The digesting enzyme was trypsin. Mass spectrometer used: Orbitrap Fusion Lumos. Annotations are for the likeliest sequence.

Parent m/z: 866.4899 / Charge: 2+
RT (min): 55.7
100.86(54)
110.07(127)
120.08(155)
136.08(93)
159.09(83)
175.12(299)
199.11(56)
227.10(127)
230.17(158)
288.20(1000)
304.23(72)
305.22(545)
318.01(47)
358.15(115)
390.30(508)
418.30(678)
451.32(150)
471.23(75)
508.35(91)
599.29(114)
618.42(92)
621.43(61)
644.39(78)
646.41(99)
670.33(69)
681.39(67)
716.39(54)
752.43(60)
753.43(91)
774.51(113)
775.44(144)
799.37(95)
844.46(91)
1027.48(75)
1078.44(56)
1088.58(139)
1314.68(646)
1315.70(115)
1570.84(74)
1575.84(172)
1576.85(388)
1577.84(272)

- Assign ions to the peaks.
  175.12  y_1+
199.11  int(PE-CO)
227.10  int(PE)
288.20  y_2+
305.22  intact tag
358.15  int(PEM)
390.30  a_1+
418.30  b_1+
471.23  int(PEML)
599.29  int(PEMLQ)
644.39  b_3+
670.33  int(PEMLQA)
716.39  y_6+
775.44  b_4+
844.46  y_7+
1088.58  y_9+
1314.68  y_11+

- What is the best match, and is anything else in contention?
  [TMTpro]-IPEMLQAEIDLR, confident

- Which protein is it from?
  Rho guanine nucleotide exchange factor 11 (Arhgef11, Q68FM7), residues 419 to 430.

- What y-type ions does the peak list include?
  y1, y2, y6, y7, y9 and y11.

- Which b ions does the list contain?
  b1, b3 and b4.